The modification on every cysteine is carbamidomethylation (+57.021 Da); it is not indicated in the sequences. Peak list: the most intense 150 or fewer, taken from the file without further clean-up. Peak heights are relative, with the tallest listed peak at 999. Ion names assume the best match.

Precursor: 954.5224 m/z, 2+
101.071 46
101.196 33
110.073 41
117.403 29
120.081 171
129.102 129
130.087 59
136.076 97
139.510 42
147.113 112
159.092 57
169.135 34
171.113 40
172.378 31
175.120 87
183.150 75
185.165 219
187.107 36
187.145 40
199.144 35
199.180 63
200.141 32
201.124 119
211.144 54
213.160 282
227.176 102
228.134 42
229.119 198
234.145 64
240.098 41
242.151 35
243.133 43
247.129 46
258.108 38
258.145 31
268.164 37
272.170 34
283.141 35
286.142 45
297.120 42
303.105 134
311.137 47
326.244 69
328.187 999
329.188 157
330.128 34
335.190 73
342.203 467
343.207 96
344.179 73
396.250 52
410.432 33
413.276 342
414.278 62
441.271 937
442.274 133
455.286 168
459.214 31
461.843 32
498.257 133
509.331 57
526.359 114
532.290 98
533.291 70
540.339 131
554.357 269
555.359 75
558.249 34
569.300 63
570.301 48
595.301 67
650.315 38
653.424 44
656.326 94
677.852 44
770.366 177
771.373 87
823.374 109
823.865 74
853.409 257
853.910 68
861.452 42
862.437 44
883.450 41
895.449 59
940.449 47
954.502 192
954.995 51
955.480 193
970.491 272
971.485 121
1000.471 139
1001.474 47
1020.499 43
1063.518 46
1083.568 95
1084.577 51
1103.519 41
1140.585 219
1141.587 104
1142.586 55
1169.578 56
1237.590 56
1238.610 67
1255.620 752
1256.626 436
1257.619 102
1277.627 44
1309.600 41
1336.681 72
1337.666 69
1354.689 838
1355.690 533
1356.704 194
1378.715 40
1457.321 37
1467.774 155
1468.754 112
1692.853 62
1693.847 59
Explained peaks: 147.11 (y1 +K); 234.15 (y2 +S); 335.19 (y3 +T); 498.26 (y4 +Y); 569.30 (y5 +A); 656.33 (y6 +S); 770.37 (y7 +N); 883.45 (y8 +I); 970.49 (y9 +S); 1083.57 (y10 +I); 1140.59 (y11 +G); 1255.62 (y12 +N(deam)); 1354.69 (y13 +V); 677.85 (y13 2+); 1467.77 (y14 +I); 213.16 (b2 +VL); 328.19 (b3 +D); 441.27 (b4 +L); 554.36 (b5 +I); 653.42 (b6 +V); 129.10 (y1-H2O); 130.09 (y1-NH3); 1336.68 (y13-H2O); 1337.67 (y13-NH3); 185.17 (a2); 413.28 (a4); 526.36 (a5); 171.11 (int. GI); 199.18 (int. LI-CO); 200.14 (int. IN-CO); 201.12 (int. IS); 227.18 (int. LI); 228.13 (int. IN); 229.12 (int. LD); 258.15 (int. GIS); 286.14 (int. N(deam)GI); 326.24 (int. LIV); 342.20 (int. LDL); 455.29 (int. LDLI); 136.08 (Y immonium); 329.19 (b3 iso1); 343.21 (int. LDL iso1); 414.28 (a4 iso1); 442.27 (b4 iso1); 555.36 (b5 iso1); 570.30 (y5 iso1); 771.37 (y7 iso1); 1084.58 (y10 iso1); 1141.59 (y11 iso1); 1142.59 (y11 iso2); 1256.63 (y12 iso1); 1257.62 (y12 iso2); 1355.69 (y13 iso1); 1356.70 (y13 iso2)
Match: VLDLIVN(deam)GISINSAYTSK
P(correct): 0.99
PTMs: deamidation on N7
Elemental formula: C85H142N20O29
Monoisotopic mass: 1907.0252 Da
Bonds covered: 16 of 17
Protein match: Plasma membrane calcium-transporting ATPase 4 (ATP2B4, P23634)
Residues: 500-517
Precursor neutral mass: 1907.030 Da
Residues the ladder does not order: V1-L2

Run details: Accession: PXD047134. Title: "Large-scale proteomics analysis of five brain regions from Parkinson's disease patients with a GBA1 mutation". Biological source: Homo sapiens. Recorded for this sample: material: brain tissue; clinical group: idiopathic Parkinson's disease. The digest was prepared with trypsin. Spectra were recorded on Q Exactive HF using HCD fragmentation.